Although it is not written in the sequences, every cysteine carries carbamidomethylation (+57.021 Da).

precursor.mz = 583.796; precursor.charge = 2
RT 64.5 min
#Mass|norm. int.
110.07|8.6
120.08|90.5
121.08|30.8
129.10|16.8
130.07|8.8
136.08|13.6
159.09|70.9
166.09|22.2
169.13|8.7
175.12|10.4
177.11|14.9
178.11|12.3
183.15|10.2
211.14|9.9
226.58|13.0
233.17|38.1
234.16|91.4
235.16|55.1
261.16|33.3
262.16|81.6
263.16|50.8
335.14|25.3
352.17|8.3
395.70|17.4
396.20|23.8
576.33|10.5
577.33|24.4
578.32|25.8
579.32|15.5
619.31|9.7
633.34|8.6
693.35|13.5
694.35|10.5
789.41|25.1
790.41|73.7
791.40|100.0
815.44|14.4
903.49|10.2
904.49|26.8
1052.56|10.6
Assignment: VDFKEPVWF [55%]
Neutral mass: 1165.577 Da
Matched peaks: 120.08 -> immonium F; 159.09 -> immonium W; 166.09 -> y1; 352.17 -> y2; 619.31 -> b5; 815.44 -> b7

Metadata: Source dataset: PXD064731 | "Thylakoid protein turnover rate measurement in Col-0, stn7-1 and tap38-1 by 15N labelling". Species sampled: Arabidopsis thaliana. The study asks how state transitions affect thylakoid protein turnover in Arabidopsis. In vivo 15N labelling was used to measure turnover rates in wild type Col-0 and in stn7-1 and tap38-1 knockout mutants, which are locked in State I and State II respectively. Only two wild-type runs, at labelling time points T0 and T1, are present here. The sample: strain: Col-0; genotype: wild type; treatment: 15N metabolic labelling. Peptides were produced with trypsin as the protease. Spectra were recorded on Orbitrap Exploris 240 using HCD fragmentation.